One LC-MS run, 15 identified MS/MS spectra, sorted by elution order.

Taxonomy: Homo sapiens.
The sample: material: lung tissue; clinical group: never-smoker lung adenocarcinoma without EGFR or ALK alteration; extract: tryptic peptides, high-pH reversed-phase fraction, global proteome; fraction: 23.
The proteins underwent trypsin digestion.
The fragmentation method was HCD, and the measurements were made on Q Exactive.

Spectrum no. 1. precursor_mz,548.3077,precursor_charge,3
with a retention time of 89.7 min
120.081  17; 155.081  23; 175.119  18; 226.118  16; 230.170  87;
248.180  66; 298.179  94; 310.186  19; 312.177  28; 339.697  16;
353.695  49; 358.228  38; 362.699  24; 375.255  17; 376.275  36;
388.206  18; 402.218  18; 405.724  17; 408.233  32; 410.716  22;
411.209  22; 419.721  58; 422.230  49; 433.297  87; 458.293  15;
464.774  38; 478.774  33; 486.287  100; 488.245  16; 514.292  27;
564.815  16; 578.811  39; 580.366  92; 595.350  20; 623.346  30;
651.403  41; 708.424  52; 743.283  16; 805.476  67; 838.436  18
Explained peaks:
* 376.275 = y1 +K[TMT6plex]
* 433.297 = y2 +G
* 580.366 = y3 +F
* 651.403 = y4 +A
* 708.424 = y5 +G
* 805.476 = y6 +P
* 358.228 = b1 +[TMT6plex]-Q
* 486.287 = b2 +Q
* 623.346 = b3 +H
* 312.177 = b3 2+
* 362.699 = b4 2+ +T
* 838.436 = b5 +N
* 419.721 = b5 2+
* 353.695 = b4-H2O 2+
* 410.716 = b5-H2O 2+
* 411.209 = b5-NH3 2+
* 488.245 = b7-NH3 2+
* 458.293 = a2
* 595.350 = a3
* 155.081 = internal PG
* 226.118 = internal PGA
* 120.081 = imm F
* 230.170 = tag ion
Leading candidate: [TMT6plex]-QQHTNPGAFGK[TMT6plex] (0.99)
Precursor mass error: +1.2 ppm
Bonds covered: 10 of 10
Residues whose order the peaks leave open: none

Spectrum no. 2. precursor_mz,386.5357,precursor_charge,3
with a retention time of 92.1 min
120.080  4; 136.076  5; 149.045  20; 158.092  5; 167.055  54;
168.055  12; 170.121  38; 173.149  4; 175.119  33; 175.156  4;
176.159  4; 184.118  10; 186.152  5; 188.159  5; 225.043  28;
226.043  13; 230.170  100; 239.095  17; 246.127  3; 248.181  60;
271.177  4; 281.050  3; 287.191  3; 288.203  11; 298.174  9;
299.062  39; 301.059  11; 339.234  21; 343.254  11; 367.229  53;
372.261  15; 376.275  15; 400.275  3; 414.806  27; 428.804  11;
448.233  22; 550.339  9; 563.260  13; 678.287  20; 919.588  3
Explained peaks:
* 175.119 = y1 +R
* 288.203 = y2 +L
* 448.233 = y3 +C[Carbamidomethyl]
* 563.260 = y4 +D
* 678.287 = y5 +D
* 367.229 = b1 +[TMT6plex]-H
* 184.118 = b1 2+
* 298.174 = b3 2+ +LD
* 158.092 = y1-NH3
* 271.177 = y2-NH3
* 339.234 = a1
* 230.170 = tag ion
Leading candidate: [TMT6plex]-HLDDC[Carbamidomethyl]LR (0.99)
Precursor mass error: -0.8 ppm
Bonds covered: 6 of 6
Residues whose order the peaks leave open: none

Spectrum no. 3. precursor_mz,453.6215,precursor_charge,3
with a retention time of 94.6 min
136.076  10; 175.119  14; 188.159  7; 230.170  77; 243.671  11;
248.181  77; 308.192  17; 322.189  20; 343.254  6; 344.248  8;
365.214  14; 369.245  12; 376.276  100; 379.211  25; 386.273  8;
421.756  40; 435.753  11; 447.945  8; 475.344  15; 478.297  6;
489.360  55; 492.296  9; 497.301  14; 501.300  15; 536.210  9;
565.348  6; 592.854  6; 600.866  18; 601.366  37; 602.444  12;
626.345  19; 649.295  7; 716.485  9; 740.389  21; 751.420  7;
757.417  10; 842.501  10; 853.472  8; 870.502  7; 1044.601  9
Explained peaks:
* 376.276 = y1 +K[TMT6plex]
* 489.360 = y2 +L
* 602.444 = y3 +L
* 716.485 = y4 +N
* 386.273 = b1 +[TMT6plex]-R
* 322.189 = b3 2+ +QE
* 757.417 = b4 +N
* 379.211 = b4 2+
* 870.502 = b5 +L
* 435.753 = b5 2+
* 492.296 = b6 2+ +L
* 478.297 = y6-H2O 2+
* 497.301 = b2-NH3
* 626.345 = b3-NH3
* 740.389 = b4-NH3
* 853.472 = b5-NH3
* 842.501 = a5
* 447.945 = p-NH3 3+
* 230.170 = tag ion
Leading candidate: [TMT6plex]-RQENLLK[TMT6plex] (0.99)
Precursor mass error: -1.5 ppm
Bonds covered: 5 of 6
Residues whose order the peaks leave open: Q2-E3

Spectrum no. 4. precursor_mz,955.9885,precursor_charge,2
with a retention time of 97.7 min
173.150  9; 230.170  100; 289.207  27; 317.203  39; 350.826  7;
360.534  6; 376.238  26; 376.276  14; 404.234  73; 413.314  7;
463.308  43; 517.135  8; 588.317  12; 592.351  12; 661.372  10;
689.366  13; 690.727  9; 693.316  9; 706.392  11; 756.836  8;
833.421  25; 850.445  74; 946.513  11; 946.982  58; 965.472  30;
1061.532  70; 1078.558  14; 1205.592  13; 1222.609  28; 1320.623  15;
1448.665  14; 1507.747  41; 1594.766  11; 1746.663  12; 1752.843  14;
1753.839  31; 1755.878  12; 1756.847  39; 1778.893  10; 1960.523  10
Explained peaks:
* 376.276 = y1 +K[TMT6plex]
* 463.308 = y2 +S
* 592.351 = y3 +E
* 706.392 = y4 +N
* 850.445 = y6 +SG
* 965.472 = y7 +D
* 1078.558 = y8 +L
* 1222.609 = y10 +GS
* 1507.747 = y13 +PST
* 1594.766 = y14 +S
* 317.203 = b1 +[TMT6plex]-S
* 404.234 = b2 +S
* 588.317 = b4 +PS
* 689.366 = b5 +T
* 833.421 = b7 +GS
* 946.513 = b8 +L
* 1061.532 = b9 +D
* 1205.592 = b11 +SG
* 1448.665 = b13 +NE
* 289.207 = a1
* 376.238 = a2
* 661.372 = a5
* 946.982 = p-H2O 2+
* 230.170 = tag ion
Leading candidate: [TMT6plex]-SSPSTGSLDSGNESK[TMT6plex] (0.99)
Precursor mass error: -0.5 ppm
Bonds covered: 11 of 14
Residues whose order the peaks leave open: P3-S4, G6-S7, S10-G11

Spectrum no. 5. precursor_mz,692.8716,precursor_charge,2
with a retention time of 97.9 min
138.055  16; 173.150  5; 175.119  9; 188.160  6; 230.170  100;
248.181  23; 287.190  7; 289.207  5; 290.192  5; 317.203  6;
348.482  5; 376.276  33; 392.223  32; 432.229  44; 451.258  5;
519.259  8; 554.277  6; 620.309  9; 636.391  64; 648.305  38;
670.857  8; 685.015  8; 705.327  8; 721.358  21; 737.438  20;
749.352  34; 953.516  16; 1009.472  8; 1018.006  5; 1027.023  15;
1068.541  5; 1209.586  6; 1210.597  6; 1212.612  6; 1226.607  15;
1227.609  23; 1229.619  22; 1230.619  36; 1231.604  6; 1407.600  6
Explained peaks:
* 376.276 = y1 +K[TMT6plex]
* 636.391 = y3 +PY
* 737.438 = y4 +T
* 953.516 = y6 +SE
* 1068.541 = y7 +D
* 317.203 = b1 +[TMT6plex]-S
* 432.229 = b2 +D
* 519.259 = b3 +S
* 648.305 = b4 +E
* 749.352 = b5 +T
* 1009.472 = b7 +PY
* 289.207 = a1
* 620.309 = a4
* 721.358 = a5
* 230.170 = tag ion
Leading candidate: [TMT6plex]-SDSETPYK[TMT6plex] (0.99)
Precursor mass error: -0.1 ppm
Bonds covered: 6 of 7
Residues whose order the peaks leave open: P6-Y7

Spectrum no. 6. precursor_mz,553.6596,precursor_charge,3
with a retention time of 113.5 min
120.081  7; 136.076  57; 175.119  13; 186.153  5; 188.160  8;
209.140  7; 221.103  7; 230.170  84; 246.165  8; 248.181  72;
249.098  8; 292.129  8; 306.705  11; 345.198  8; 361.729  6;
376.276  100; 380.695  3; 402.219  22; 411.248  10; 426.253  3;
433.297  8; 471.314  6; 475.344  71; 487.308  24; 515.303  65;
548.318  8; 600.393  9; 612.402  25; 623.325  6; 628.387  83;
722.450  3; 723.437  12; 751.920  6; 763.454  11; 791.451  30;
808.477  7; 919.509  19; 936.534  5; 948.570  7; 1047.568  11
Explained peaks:
* 376.276 = y1 +K[TMT6plex]
* 475.344 = y2 +V
* 612.402 = y3 +H
* 306.705 = y3 2+
* 345.198 = b1 +[TMT6plex]-D
* 402.219 = b2 +G
* 515.303 = b3 +I
* 628.387 = b4 +L
* 791.451 = b5 +Y
* 919.509 = b6 +Q
* 1047.568 = b7 +Q
* 722.450 = y4-H2O
* 723.437 = y4-NH3
* 426.253 = y5-NH3 2+
* 487.308 = a3
* 600.393 = a4
* 763.454 = a5
* 292.129 = internal YQ
* 136.076 = imm Y
* 230.170 = tag ion
Leading candidate: [TMT6plex]-DGILYQQHVK[TMT6plex] (0.99)
Precursor mass error: +0.7 ppm
Bonds covered: 9 of 9
Residues whose order the peaks leave open: none

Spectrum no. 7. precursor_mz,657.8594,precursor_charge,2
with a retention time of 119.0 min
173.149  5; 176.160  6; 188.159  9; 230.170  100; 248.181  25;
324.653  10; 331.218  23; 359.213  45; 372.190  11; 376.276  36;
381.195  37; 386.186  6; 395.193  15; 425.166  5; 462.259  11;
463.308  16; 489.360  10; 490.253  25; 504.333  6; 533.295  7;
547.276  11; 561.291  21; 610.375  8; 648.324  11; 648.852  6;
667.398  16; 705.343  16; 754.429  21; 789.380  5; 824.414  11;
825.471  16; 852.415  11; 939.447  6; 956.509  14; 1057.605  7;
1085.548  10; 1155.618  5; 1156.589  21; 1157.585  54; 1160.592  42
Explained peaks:
* 376.276 = y1 +K[TMT6plex]
* 463.308 = y2 +S
* 610.375 = y3 +F
* 667.398 = y4 +G
* 754.429 = y5 +S
* 825.471 = y6 +A
* 956.509 = y7 +M
* 359.213 = b1 +[TMT6plex]-E
* 490.253 = b2 +M
* 561.291 = b3 +A
* 648.324 = b4 +S
* 705.343 = b5 +G
* 852.415 = b6 +F
* 939.447 = b7 +S
* 331.218 = a1
* 462.259 = a2
* 533.295 = a3
* 824.414 = a6
* 648.852 = p-H2O 2+
* 230.170 = tag ion
Leading candidate: [TMT6plex]-EMASGFSK[TMT6plex] (0.99)
Precursor mass error: -1.0 ppm
Bonds covered: 7 of 7
Residues whose order the peaks leave open: none

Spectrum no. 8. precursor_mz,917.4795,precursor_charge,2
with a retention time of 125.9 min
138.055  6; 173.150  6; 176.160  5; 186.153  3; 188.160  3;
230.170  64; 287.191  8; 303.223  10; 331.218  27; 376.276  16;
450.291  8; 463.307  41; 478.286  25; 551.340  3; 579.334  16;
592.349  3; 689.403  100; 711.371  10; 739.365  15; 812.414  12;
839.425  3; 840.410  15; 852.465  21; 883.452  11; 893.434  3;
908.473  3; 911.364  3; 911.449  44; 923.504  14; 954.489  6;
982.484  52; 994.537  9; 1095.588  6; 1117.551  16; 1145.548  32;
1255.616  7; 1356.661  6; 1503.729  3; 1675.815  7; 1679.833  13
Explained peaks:
* 376.276 = y1 +K[TMT6plex]
* 463.307 = y2 +S
* 592.349 = y3 +E
* 689.403 = y4 +P
* 852.465 = y5 +Y
* 923.504 = y6 +A
* 994.537 = y7 +A
* 1095.588 = y8 +T
* 1255.616 = y9 +C[Carbamidomethyl]
* 1356.661 = y10 +T
* 1503.729 = y11 +F
* 331.218 = b1 +[TMT6plex]-T
* 478.286 = b2 +F
* 579.334 = b3 +T
* 739.365 = b4 +C[Carbamidomethyl]
* 840.410 = b5 +T
* 911.449 = b6 +A
* 982.484 = b7 +A
* 1145.548 = b8 +Y
* 893.434 = b6-H2O
* 303.223 = a1
* 450.291 = a2
* 551.340 = a3
* 711.371 = a4
* 812.414 = a5
* 883.452 = a6
* 954.489 = a7
* 1117.551 = a8
* 908.473 = p-H2O 2+
* 230.170 = tag ion
Leading candidate: [TMT6plex]-TFTC[Carbamidomethyl]TAAYPESK[TMT6plex] (0.99)
Precursor mass error: +3.3 ppm
Bonds covered: 11 of 11
Residues whose order the peaks leave open: none

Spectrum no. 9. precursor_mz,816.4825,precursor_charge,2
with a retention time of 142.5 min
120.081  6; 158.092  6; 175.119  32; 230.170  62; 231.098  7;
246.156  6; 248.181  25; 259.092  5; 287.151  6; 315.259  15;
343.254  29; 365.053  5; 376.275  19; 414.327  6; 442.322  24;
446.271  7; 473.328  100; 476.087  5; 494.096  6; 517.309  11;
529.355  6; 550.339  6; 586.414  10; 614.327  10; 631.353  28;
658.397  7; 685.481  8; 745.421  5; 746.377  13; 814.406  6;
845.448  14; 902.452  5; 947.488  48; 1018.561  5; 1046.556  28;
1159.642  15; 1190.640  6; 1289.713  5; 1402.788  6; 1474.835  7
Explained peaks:
* 376.275 = y1 +K[TMT6plex]
* 473.328 = y2 +P
* 586.414 = y3 +L
* 685.481 = y4 +V
* 1190.640 = y9
* 1289.713 = y10 +V
* 343.254 = b1 +[TMT6plex]-L
* 442.322 = b2 +V
* 529.355 = b3 +S
* 658.397 = b4 +E
* 947.488 = b7 +SSD
* 1046.556 = b8 +V
* 1159.642 = b9 +L
* 315.259 = a1
* 414.327 = a2
* 1018.561 = a8
* 230.170 = tag ion
Leading candidate: [TMT6plex]-LVSESSDVLPK[TMT6plex] (0.99)
Precursor mass error: -2.6 ppm
Bonds covered: 8 of 10
Residues whose order the peaks leave open: S5-D7

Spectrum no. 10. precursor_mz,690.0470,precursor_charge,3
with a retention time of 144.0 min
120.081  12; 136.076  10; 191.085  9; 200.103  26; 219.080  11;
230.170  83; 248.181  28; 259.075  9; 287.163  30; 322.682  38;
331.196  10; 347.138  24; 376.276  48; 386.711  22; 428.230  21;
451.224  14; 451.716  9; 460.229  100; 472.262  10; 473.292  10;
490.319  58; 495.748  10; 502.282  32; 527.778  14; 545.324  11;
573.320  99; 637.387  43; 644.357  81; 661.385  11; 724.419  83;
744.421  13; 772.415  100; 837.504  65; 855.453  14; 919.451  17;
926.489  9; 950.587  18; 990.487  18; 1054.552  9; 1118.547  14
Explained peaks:
* 376.276 = y1 +K[TMT6plex]
* 490.319 = y2 +N
* 637.387 = y3 +F
* 724.419 = y4 +S
* 837.504 = y5 +L
* 950.587 = y6 +I
* 502.282 = b3 +[TMT6plex]-GNT
* 573.320 = b4 +A
* 644.357 = b5 +A
* 772.415 = b6 +Q
* 919.451 = b7 +M[Oxidation]
* 990.487 = b8 +A
* 1118.547 = b9 +Q
* 473.292 = y2-NH3
* 855.453 = b7-CH4SO
* 926.489 = b8-CH4SO
* 1054.552 = b9-CH4SO
* 545.324 = a4
* 744.421 = a6
* 191.085 = internal M[Oxidation]A-CO
* 200.103 = internal AQ
* 219.080 = internal M[Oxidation]A
* 347.138 = internal AQM[Oxidation]
* 120.081 = imm F
* 230.170 = tag ion
Leading candidate: [TMT6plex]-GNTAAQM[Oxidation]AQILSFNK[TMT6plex] (0.99)
Precursor mass error: +0.2 ppm
Bonds covered: 12 of 14
Residues whose order the peaks leave open: G1-T3

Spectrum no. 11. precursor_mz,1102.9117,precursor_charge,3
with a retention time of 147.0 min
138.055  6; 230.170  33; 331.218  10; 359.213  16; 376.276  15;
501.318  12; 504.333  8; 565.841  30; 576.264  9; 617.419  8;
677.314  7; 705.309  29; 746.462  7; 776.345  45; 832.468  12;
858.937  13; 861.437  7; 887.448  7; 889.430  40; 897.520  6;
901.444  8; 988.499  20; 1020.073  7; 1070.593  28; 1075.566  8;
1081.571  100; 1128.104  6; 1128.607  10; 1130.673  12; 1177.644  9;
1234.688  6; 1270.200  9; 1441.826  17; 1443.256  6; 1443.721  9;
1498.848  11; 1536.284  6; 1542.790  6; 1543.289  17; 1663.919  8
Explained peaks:
* 376.276 = y1 +K[TMT6plex]
* 504.333 = y2 +Q
* 617.419 = y3 +L
* 746.462 = y4 +E
* 501.318 = y6 2+ +VR
* 1130.673 = y7 +E
* 565.841 = y7 2+
* 1441.826 = y10 +PVD
* 1498.848 = y11 +G
* 359.213 = b1 +[TMT6plex]-E
* 576.264 = b3 +GC[Carbamidomethyl]
* 705.309 = b4 +E
* 776.345 = b5 +A
* 889.430 = b6 +I
* 988.499 = b7 +V
* 331.218 = a1
* 677.314 = a4
* 861.437 = a6
* 1081.571 = p-CH4SO 3+
* 230.170 = tag ion
Leading candidate: [TMT6plex]-EGC[Carbamidomethyl]EAIVDTGTSLM[Oxidation]VGPVDEVRELQK[TMT6plex] (0.90)
Precursor mass error: +7.4 ppm
Bonds covered: 14 of 25
Residues whose order the peaks leave open: G2-C3, D8-V15, P17-D19, V21-R22

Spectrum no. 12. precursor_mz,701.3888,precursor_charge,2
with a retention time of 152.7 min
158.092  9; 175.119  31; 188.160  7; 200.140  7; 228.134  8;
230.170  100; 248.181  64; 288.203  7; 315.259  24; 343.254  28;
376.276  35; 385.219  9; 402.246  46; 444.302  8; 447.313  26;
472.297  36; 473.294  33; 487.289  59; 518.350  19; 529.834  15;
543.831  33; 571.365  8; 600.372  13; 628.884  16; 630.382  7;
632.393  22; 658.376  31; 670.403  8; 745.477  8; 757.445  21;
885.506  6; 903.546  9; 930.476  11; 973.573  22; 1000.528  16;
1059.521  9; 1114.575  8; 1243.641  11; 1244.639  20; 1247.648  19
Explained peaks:
* 175.119 = y1 +R
* 288.203 = y2 +I
* 402.246 = y3 +N
* 930.476 = y7
* 1059.521 = y8 +E
* 343.254 = b1 +[TMT6plex]-L
* 472.297 = b2 +E
* 658.376 = b3 +W
* 757.445 = b4 +V
* 885.506 = b5 +Q
* 1000.528 = b6 +D
* 1114.575 = b7 +N
* 158.092 = y1-NH3
* 385.219 = y3-NH3
* 315.259 = a1
* 444.302 = a2
* 630.382 = a3
* 230.170 = tag ion
Leading candidate: [TMT6plex]-LEWVQDNIR (0.99)
Precursor mass error: +1.1 ppm
Bonds covered: 8 of 8
Residues whose order the peaks leave open: none

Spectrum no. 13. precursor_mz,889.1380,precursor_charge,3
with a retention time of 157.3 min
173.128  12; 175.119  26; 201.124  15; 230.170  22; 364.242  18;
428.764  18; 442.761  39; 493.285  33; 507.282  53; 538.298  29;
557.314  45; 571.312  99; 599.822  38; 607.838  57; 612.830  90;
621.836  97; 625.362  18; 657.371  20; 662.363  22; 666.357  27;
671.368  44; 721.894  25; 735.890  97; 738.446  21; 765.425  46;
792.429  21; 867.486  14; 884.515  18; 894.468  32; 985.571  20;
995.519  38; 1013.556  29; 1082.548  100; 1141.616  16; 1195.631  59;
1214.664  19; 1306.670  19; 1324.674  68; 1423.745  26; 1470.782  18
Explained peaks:
* 175.119 = y1 +R
* 538.298 = y4 +SLY
* 666.357 = y5 +Q
* 765.425 = y6 +V
* 894.468 = y7 +E
* 995.519 = y8 +T
* 1082.548 = y9 +S
* 1195.631 = y10 +L
* 1324.674 = y11 +E
* 1423.745 = y12 +V
* 884.515 = b5
* 442.761 = b5 2+
* 1013.556 = b6 +E
* 507.282 = b6 2+
* 1141.616 = b7 +Q
* 571.312 = b7 2+
* 621.836 = b8 2+ +T
* 671.368 = b9 2+ +V
* 1470.782 = b10 +E
* 735.890 = b10 2+
* 792.429 = b11 2+ +L
* 1306.670 = y11-H2O
* 625.362 = b3-NH3
* 738.446 = b4-NH3
* 867.486 = b5-NH3
* 612.830 = b8-H2O 2+
* 662.363 = b9-H2O 2+
* 173.128 = internal TV-CO
* 201.124 = internal TV
* 230.170 = tag ion
Leading candidate: [TMT6plex]-RQQLEEQTVELSTEVQSLYR (0.99)
Precursor mass error: +0.0 ppm
Bonds covered: 13 of 19
Residues whose order the peaks leave open: R1-E5, S17-Y19

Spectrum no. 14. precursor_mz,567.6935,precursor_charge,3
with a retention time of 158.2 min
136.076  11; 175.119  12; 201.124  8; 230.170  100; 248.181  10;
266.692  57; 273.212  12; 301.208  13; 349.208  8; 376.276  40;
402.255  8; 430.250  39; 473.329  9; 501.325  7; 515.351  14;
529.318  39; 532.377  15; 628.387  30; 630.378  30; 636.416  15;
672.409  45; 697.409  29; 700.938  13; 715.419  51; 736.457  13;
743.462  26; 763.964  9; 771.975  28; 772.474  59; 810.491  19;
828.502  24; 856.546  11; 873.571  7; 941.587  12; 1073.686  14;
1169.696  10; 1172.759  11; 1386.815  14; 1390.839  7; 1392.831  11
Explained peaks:
* 376.276 = y1 +K[TMT6plex]
* 532.377 = y2 +R
* 266.692 = y2 2+
* 873.571 = y5 +LLD
* 1073.686 = y7 +SL
* 1172.759 = y8 +V
* 636.416 = y9 2+ +V
* 700.938 = y10 2+ +E
* 301.208 = b1 +[TMT6plex]-A
* 430.250 = b2 +E
* 529.318 = b3 +V
* 628.387 = b4 +V
* 715.419 = b5 +S
* 828.502 = b6 +L
* 941.587 = b7 +L
* 1169.696 = b9 +LD
* 515.351 = y2-NH3
* 630.378 = y3-NH3
* 743.462 = y4-NH3
* 856.546 = y5-NH3
* 697.409 = b5-H2O
* 810.491 = b6-H2O
* 273.212 = a1
* 402.255 = a2
* 501.325 = a3
* 201.124 = internal SL
* 230.170 = tag ion
Leading candidate: [TMT6plex]-AEVVSLLLDRK[TMT6plex] (0.99)
Precursor mass error: -0.9 ppm
Bonds covered: 9 of 10
Residues whose order the peaks leave open: L8-D9

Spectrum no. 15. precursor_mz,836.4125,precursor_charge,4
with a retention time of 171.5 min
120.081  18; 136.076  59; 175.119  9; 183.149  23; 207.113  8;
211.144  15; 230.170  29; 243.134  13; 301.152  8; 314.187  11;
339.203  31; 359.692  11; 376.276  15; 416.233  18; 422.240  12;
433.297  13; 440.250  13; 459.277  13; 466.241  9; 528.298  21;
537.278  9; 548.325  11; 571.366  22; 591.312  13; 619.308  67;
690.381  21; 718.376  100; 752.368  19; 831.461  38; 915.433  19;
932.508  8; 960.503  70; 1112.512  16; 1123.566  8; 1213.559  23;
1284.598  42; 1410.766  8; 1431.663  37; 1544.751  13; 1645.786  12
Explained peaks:
* 175.119 = y1 +R
* 466.241 = y4 +GFS
* 537.278 = y5 +A
* 752.368 = y7 +SQ
* 915.433 = y8 +Y
* 459.277 = b3 +[TMT6plex]-AGT
* 619.308 = b4 +C[Carbamidomethyl]
* 718.376 = b5 +V
* 831.461 = b6 +L
* 960.503 = b7 +E
* 1123.566 = b8 +Y
* 1112.512 = y10-H2O
* 1213.559 = y11-CH4SO
* 1284.598 = y12-CH4SO
* 1431.663 = y13-CH4SO
* 1544.751 = y14-CH4SO
* 591.312 = a4
* 690.381 = a5
* 932.508 = a7
* 183.149 = internal PL-CO
* 211.144 = internal PL
* 243.134 = internal LE
* 339.203 = internal PLQ
* 440.250 = internal TPLQ
* 120.081 = imm F
* 136.076 = imm Y
* 230.170 = tag ion
Leading candidate: [TMT6plex]-AGTC[Carbamidomethyl]VLEYATPLQTLFAM[Oxidation]SQYSQAGFSR (0.90)
Precursor mass error: -1.6 ppm
Bonds covered: 11 of 27
Residues whose order the peaks leave open: A1-T3, A9-Q20, S22-Q23, G25-S27